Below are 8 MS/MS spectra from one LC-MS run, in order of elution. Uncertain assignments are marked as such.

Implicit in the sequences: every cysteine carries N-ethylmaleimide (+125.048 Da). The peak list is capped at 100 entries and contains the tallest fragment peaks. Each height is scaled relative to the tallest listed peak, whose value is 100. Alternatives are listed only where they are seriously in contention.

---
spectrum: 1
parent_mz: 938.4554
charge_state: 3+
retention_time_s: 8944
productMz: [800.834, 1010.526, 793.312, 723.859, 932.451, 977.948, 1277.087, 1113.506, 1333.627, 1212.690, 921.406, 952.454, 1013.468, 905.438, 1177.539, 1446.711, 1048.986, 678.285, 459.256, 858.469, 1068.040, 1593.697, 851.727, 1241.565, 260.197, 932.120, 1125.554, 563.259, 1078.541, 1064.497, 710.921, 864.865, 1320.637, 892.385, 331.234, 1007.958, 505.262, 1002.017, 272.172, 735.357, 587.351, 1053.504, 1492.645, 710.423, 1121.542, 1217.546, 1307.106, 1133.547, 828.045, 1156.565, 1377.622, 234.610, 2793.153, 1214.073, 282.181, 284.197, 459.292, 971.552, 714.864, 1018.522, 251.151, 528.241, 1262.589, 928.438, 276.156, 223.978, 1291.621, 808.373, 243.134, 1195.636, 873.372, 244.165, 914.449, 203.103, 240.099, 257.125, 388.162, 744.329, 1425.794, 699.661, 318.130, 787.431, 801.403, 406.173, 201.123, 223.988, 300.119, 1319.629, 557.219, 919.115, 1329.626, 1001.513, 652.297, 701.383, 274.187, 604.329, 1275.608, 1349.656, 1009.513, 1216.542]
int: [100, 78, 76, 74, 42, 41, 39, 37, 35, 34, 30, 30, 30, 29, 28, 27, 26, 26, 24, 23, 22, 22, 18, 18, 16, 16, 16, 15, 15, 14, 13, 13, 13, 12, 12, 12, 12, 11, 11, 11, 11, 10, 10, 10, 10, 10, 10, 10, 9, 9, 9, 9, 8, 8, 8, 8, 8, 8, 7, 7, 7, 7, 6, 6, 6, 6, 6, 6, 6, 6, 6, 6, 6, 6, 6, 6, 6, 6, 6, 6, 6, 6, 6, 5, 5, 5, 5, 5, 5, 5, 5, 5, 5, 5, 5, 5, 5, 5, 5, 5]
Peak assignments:
257.125: int. QQ
260.197: y2
331.234: y3
459.292: y4
563.259: b4
587.351: y5
678.285: b5
787.431: y7
793.312: b6
800.834: b13^2
858.469: y8
864.865: b14^2
921.406: b15^2
932.120: precursor-H2O^3
932.451: precursor-NH3^3
971.552: y9
977.948: b16^2
1001.513: y18-H2O^2
1002.017: y18-NH3^2
1010.526: y18^2
1013.468: b17^2
1048.986: b18^2
1068.040: y19^2
1113.506: b19^2
1125.554: y20^2
1177.539: b20^2
1212.690: y11
1241.565: b21^2
1277.087: b22^2
1333.627: b23^2
Leading candidate: YRQDDDQRSSAYDQLIAAEQQAIK picked at isotope +1
Confidence in the match: 0.99
Molecular formula: C118H186N36O44
Species: Drosophila melanogaster

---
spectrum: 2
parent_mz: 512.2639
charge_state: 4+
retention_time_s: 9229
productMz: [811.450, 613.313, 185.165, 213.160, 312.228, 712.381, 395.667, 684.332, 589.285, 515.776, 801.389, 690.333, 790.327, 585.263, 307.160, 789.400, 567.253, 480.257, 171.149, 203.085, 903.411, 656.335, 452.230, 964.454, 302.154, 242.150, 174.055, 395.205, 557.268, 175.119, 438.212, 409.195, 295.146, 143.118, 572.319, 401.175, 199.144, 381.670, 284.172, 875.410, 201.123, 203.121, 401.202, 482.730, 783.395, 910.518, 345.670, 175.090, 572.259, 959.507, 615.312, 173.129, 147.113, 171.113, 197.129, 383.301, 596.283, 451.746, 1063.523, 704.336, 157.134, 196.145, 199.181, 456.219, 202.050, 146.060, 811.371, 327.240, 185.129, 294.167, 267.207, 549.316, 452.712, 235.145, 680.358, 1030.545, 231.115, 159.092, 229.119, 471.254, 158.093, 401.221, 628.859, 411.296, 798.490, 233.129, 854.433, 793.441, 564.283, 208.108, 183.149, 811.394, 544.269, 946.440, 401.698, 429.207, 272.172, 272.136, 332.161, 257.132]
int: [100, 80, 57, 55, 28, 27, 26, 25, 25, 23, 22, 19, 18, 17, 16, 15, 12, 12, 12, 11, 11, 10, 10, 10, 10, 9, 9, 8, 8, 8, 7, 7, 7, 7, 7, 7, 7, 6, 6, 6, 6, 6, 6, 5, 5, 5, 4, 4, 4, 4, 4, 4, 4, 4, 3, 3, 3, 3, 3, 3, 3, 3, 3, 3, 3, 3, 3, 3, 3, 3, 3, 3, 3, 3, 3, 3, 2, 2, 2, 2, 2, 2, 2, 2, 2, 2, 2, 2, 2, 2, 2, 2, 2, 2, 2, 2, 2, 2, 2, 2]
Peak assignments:
158.093: y1-NH3
159.092: imm W
175.119: y1
242.150: int. LAG
294.167: b2
295.146: y5^2
345.670: y6^2
395.205: y3
395.667: b5^2
409.195: b3
451.746: y8^2
452.230: y4
471.254: y9-H2O^2
480.257: y9^2
515.776: y10^2
544.269: b8^2
572.259: b4
572.319: y11^2
589.285: y5
628.859: y12^2
690.333: y6
789.400: y7
790.327: b5
903.411: b6
959.507: y9
1030.545: y10
Leading candidate: RHDYW(diox)LLAGIVTHGYGR
Confidence in the match: 0.90
Molecular formula: C93H136N28O25
Mass error: +1.6 ppm

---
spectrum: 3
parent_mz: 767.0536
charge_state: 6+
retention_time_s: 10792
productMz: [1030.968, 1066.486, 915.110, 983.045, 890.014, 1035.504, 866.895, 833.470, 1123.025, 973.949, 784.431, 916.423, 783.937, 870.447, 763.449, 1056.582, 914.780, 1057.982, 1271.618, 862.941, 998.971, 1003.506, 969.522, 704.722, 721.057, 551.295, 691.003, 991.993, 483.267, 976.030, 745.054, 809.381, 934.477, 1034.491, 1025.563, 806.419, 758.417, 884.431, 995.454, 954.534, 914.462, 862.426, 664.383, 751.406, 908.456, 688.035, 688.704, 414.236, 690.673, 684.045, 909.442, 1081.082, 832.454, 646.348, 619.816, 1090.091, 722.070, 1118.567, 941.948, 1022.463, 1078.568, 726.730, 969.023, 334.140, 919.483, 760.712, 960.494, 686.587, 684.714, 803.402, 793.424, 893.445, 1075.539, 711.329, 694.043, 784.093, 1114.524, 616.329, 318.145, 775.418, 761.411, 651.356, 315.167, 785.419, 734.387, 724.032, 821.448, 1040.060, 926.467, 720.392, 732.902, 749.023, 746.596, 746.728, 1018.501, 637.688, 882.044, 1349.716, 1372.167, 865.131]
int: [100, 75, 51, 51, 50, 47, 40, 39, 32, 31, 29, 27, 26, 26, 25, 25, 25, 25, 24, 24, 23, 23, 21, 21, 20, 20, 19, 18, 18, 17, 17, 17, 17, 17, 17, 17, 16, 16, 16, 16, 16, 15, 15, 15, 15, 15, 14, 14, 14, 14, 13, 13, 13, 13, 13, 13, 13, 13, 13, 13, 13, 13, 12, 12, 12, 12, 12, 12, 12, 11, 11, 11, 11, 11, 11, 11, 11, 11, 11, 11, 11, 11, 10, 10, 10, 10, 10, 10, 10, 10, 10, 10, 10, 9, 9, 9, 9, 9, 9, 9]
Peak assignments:
414.236: b4
483.267: y4
711.329: y17^3
734.387: int. PEEHKI
749.023: y18^3
784.093: b22^3
784.431: b22^3 13C
806.419: b15^2
809.381: y12^2
866.895: y13^2
870.447: b16^2
884.431: y14-CH4SO^2
914.780: y23^3
915.110: y23^3 13C
916.423: y14^2
941.948: y15-CH4SO^2
973.949: y15^2
998.971: y16-CH4SO^2
1022.463: y16-NH3^2
1030.968: y16^2
1034.491: y17-CH4SO^2
1057.982: y17-NH3^2
1066.486: y17^2
1114.524: y18-NH3^2
1123.025: y18^2
Leading candidate: TAQLIEALHAAPEEHKIPPGFVLANDVDNNRCYM(ox)LVHQAK picked at isotope +3
Confidence in the match: 0.80
Could also be: TAQ(deam)LIEALHAAPEEHKIPPGFVLANDVDNNRCYM(ox)LVHQAK picked at isotope +2 (prob. 0.05)
A deamidated peptide is hard to tell from a heavier isotope of the unmodified one.
Species: Drosophila melanogaster

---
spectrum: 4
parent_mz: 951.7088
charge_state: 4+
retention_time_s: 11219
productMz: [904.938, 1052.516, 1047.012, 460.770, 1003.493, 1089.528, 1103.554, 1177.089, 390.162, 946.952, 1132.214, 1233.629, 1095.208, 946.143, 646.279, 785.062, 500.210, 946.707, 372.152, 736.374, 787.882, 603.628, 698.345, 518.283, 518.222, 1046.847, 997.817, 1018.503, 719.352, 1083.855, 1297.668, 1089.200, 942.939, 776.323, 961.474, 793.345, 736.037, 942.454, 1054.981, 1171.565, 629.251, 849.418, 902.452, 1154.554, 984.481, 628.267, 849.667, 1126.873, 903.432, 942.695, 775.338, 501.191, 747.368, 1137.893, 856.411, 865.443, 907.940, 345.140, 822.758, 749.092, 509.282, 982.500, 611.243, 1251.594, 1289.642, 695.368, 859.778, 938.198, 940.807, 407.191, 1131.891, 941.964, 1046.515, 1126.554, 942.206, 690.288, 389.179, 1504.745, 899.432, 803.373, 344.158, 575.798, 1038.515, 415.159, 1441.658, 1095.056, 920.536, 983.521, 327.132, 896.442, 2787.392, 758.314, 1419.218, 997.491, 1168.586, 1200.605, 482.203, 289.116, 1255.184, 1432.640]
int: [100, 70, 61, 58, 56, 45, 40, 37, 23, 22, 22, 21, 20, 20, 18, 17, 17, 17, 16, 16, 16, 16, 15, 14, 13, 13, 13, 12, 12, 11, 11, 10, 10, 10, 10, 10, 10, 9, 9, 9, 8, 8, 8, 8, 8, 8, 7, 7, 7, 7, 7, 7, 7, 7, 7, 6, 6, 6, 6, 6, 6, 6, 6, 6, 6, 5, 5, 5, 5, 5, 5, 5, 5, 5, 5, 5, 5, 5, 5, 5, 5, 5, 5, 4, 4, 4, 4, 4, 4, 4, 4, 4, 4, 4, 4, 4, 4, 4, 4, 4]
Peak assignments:
289.116: b3
344.158: int. NTQ
372.152: b4-H2O
390.162: b4
415.159: int. GDNQ
460.770: y7^2
500.210: b5-H2O
501.191: b5-NH3
509.282: y8-H2O^2
518.222: b5
518.283: y8^2
575.798: y9^2
603.628: y15^3
628.267: b6-H2O
629.251: b6-NH3
646.279: b6
698.345: y18^3
719.352: y12^2
736.037: y19^3
736.374: y19^3 13C
775.338: b7-H2O
776.323: b7-NH3
785.062: y20^3
787.882: y13^2
793.345: b7
822.758: y21^3
856.411: y14^2
865.443: y22^3
904.938: y15^2
920.536: y7
946.143: y24^3
946.707: precursor-NH3^4
946.952: precursor-NH3^4 13C
961.474: y16^2
984.481: y25^3
1003.493: y26^3
1018.503: y17^2
1047.012: y18^2
1052.516: y27^3
1095.208: y28^3
1103.554: y19^2
1137.893: y29^3
1168.586: y20-NH3^2
1171.565: y30^3
1177.089: y20^2
1233.629: y21^2
1297.668: y22^2
1432.640: b26-NH3^2
1504.745: y26^2
Leading candidate: SSNTQQFGDNQQLFLGNIPHHASEDDLREIFSR picked at isotope +3
Confidence in the match: 0.98
Molecular formula: C163H246N50O56
Species: Drosophila melanogaster

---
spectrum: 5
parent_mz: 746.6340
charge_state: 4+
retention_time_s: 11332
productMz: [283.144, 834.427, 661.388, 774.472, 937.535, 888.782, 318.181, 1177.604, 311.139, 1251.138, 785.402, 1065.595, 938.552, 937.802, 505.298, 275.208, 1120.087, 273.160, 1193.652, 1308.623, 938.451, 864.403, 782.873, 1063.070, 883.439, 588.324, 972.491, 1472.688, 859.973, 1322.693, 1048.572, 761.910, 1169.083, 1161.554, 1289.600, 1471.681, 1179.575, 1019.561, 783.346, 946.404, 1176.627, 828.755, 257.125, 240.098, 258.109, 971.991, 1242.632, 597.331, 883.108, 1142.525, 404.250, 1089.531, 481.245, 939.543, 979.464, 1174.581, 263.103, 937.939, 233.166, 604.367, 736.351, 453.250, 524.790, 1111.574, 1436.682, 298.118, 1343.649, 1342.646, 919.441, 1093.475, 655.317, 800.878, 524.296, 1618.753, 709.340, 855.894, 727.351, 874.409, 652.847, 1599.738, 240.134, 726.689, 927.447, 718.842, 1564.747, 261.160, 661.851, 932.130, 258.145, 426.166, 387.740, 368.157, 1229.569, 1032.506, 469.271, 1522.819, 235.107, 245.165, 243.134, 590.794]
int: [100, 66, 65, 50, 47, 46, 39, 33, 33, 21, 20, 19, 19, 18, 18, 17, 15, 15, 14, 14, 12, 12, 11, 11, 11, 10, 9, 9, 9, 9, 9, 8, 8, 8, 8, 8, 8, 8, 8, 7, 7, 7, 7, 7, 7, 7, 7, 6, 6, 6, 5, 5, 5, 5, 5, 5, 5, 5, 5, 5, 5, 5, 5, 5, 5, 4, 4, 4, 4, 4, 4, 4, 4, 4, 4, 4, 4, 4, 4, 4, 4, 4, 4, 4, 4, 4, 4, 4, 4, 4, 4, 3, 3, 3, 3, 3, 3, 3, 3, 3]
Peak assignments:
233.166: int. LF-CO
235.107: int. FD-CO
240.098: int. EQ-H2O
240.134: int. EK-H2O
243.134: int. LE
257.125: int. QQ
258.109: int. EQ
258.145: int. EK
261.160: int. LF
263.103: int. FD
275.208: y2
283.144: int. FY-CO
311.139: int. FY
318.181: b3
387.740: y7^2
404.250: y3
426.166: int. YFD
453.250: a4
469.271: y8^2
481.245: b4
505.298: y4
524.296: y9-H2O^2
524.790: y9-NH3^2
588.324: y10-H2O^2
597.331: y10^2
604.367: y5
652.847: y11-H2O^2
661.388: y6
661.851: y11^2
761.910: y13^2
774.472: y7
785.402: y20^3
834.427: y21^3
859.973: y15^2
888.782: y22^3
937.535: y8
937.802: y23^3
1019.561: y17^2
1048.572: y9-NH3
1063.070: y18^2
1065.595: y9
1111.574: y19-NH3^2
1120.087: y19^2
1169.083: y20-NH3^2
1176.627: y10-NH3
1177.604: y20^2
1193.652: y10
1242.632: y21-NH3^2
1251.138: y21^2
1322.693: y11
1522.819: y13
Leading candidate: GLFYFDNSYRPVSLEQQYIGVTEKK picked at isotope +2
Confidence in the match: 0.99
Molecular formula: C138H205N33O41
Species: Drosophila melanogaster

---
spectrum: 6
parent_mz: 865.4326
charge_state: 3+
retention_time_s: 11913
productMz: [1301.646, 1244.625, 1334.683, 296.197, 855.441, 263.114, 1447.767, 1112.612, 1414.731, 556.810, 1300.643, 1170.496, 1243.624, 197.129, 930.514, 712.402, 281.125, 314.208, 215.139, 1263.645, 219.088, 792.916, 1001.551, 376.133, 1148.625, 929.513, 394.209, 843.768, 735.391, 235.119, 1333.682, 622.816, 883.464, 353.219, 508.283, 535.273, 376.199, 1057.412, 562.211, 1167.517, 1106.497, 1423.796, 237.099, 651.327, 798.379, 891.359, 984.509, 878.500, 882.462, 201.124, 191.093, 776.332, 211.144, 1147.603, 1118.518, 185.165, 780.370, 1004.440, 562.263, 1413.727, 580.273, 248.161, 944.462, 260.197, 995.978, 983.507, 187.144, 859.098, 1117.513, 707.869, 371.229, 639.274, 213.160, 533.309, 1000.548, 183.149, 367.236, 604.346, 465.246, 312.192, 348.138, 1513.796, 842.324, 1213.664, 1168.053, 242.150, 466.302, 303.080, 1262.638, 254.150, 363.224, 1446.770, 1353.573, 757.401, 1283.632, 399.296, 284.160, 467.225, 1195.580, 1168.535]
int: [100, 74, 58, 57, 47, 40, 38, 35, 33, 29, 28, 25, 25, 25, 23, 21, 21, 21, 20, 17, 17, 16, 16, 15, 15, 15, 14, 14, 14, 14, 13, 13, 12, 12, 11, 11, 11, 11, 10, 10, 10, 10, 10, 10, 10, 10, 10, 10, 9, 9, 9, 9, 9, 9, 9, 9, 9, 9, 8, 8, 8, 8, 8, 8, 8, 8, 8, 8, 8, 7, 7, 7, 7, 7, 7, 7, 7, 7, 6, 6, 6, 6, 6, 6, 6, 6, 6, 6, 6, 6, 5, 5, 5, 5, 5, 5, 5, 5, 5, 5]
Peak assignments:
260.197: y2
508.283: y8^2
556.810: y9^2
712.402: y12^2
843.768: precursor-CH4SO^3
859.098: precursor-H2O^3
878.500: y7
1057.412: b8
1106.497: b9-CH4SO
1112.612: y9
1170.496: b9
1213.664: y10
1423.796: y12
Leading candidate: GM(ox)ADKCYFLPLTPHYVEQVIK picked at isotope +1
Confidence in the match: 0.80

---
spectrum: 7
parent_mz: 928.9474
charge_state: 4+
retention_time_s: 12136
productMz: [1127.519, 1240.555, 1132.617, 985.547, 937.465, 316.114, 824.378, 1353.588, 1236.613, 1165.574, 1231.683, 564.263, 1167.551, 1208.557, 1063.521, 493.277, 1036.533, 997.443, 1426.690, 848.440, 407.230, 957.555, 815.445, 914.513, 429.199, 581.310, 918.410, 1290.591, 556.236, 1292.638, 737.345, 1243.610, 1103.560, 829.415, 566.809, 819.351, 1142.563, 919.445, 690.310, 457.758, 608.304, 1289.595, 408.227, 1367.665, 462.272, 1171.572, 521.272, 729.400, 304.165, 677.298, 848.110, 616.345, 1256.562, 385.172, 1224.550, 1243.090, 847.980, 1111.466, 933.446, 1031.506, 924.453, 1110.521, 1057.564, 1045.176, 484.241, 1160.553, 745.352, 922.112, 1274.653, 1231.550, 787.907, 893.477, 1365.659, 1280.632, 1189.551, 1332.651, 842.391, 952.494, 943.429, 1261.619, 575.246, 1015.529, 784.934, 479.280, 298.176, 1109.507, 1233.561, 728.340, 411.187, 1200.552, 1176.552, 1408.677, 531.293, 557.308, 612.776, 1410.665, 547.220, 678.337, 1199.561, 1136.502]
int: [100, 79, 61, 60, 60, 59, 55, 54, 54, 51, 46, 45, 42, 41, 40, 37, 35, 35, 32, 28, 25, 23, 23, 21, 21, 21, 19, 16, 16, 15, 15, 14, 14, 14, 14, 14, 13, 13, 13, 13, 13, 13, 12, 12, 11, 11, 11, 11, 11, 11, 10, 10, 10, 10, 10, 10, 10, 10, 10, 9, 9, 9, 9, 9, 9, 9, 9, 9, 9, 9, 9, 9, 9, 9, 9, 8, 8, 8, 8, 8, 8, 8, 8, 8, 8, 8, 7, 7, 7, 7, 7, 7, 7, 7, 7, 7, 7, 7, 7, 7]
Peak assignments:
298.176: int. PIS
408.227: b8^2
457.758: b9^2
462.272: b4
493.277: b10^2
557.308: int. PAAVAF
566.809: b11^2
616.345: b12^2
678.337: int. PISGWH
784.934: b16-NH3^2
815.445: b8
914.513: b9
924.453: precursor-H2O^4
957.555: a10
985.547: b10
1132.617: b11
1171.572: b22^2
1189.551: b32^3
1231.683: b12
1240.555: y10-H2O
Leading candidate: KIGYNPAAVAFVPISGWHGDNM(ox)LEPSTNMPWFK, carrying a sodium ion in place of a proton (+21.982 Da) at an undetermined site
Confidence in the match: 0.30
Could also be: KIGYNPAAVAFVPISGW(ox)HGDNMLEPSTNMPWFK and a sodium ion in place of a proton (+21.982 Da), position not fixed by the fragments (prob. 0.05)
The peaks do not settle the modification site.

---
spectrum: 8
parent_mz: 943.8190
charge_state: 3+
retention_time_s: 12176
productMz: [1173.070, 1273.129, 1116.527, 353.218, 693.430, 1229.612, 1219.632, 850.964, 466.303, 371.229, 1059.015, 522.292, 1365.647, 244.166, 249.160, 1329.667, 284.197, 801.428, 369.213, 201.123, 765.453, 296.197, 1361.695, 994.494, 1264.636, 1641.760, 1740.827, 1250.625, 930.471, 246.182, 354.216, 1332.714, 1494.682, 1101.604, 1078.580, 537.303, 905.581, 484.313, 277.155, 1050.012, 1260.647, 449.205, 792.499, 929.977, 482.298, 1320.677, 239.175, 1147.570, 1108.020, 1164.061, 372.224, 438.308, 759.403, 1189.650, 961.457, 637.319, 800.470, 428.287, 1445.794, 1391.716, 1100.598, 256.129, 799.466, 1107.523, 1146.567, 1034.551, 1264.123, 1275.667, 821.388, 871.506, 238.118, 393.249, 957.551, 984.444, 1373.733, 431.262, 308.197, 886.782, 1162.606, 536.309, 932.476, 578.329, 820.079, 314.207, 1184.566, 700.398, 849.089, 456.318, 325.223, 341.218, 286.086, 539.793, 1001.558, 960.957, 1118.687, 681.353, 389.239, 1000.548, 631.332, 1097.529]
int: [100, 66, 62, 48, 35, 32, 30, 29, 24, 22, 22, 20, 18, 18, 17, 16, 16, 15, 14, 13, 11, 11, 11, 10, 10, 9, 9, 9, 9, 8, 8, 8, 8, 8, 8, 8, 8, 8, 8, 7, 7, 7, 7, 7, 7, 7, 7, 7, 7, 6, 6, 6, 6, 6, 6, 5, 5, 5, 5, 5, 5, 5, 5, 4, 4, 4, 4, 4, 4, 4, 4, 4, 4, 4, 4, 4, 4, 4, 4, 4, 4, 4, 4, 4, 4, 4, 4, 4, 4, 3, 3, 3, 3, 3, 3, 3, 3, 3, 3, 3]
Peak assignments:
201.123: int. IS
284.197: b3
296.197: int. IIS-H2O
314.207: int. IIS
353.218: b4-H2O
371.229: b4
389.239: y3
456.318: a5
466.303: b5-H2O
484.313: b5
536.309: y4
539.793: y9^2
681.353: y12^2
759.403: y13^2
765.453: y6
849.089: y21^3
886.782: y22^3
929.977: y15^2
930.471: y15^2 13C
994.494: y16^2
1050.012: y17-H2O^2
1059.015: y17^2
1078.580: y9
1107.523: y18-H2O^2
1108.020: y18-NH3^2
1116.527: y18^2
1164.061: y19-H2O^2
1173.070: y19^2
1229.612: y20^2
1264.123: y21-H2O^2
1264.636: y11
1273.129: y21^2
1320.677: y22-H2O^2
1329.667: y22^2
1361.695: y12
Leading candidate: GIISILDEECLRPGEPTDKTFLEK picked at isotope +1
Confidence in the match: 0.99
Molecular formula: C125H202N30O42S

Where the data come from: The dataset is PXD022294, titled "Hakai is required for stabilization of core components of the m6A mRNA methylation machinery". The sample was obtained from Drosophila melanogaster. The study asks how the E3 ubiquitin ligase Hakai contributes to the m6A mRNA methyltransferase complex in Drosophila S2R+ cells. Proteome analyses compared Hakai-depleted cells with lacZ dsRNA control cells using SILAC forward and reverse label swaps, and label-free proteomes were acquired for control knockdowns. The sample: strain: S2R+; material: cells; genotype: control knockdown (lacZ dsRNA). enzyme=trypsin. Run on Q Exactive Plus, fragmented with HCD.